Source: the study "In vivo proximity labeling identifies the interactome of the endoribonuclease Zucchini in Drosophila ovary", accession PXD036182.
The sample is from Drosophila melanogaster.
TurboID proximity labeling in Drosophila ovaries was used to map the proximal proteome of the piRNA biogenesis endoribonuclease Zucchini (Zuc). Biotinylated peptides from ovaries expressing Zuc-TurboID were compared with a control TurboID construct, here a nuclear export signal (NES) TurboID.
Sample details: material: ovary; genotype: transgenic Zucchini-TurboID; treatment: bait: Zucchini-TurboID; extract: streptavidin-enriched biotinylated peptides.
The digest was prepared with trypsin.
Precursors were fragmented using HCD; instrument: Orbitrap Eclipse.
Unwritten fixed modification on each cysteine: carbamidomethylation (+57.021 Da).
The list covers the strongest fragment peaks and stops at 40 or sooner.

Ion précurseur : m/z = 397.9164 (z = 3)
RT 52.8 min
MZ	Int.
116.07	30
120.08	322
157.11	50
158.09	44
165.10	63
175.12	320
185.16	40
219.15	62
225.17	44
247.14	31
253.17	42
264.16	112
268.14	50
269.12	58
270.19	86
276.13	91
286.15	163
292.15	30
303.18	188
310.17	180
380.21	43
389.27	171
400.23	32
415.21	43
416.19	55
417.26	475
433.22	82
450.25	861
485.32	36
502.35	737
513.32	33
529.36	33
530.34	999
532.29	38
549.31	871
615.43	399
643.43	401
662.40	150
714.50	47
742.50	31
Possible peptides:
1. RLFLIVFQR - 99%
Elemental formula: C58H94N16O11
Monoisotopic mass: 1190.7288 Da
Precursor mass error: -1.2 ppm
Bonds covered: 7 of 8
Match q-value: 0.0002
Precursor neutral mass: 1190.727 Da
Stretches of unproven order: R1-L2
Fragment matches: 120.08 -> Imm-F | 157.11 -> y1-H2O | 158.09 -> y1-NH3 | 175.12 -> y1 | 219.15 -> int VF-CO | 247.14 -> int VF | 253.17 -> b2-NH3 | 270.19 -> b2 | 276.13 -> int FQ | 286.15 -> y2-NH3 | 303.18 -> y2 | 389.27 -> a3 | 400.23 -> b3-NH3 | 417.26 -> b3 | 433.22 -> y3-NH3 | 450.25 -> y3 | 502.35 -> a4 | 513.32 -> b4-NH3 | 530.34 -> b4 | 532.29 -> y4-NH3 | 549.31 -> y4 | 615.43 -> a5 | 643.43 -> b5 | 662.40 -> y5 | 714.50 -> a6 | 742.50 -> b6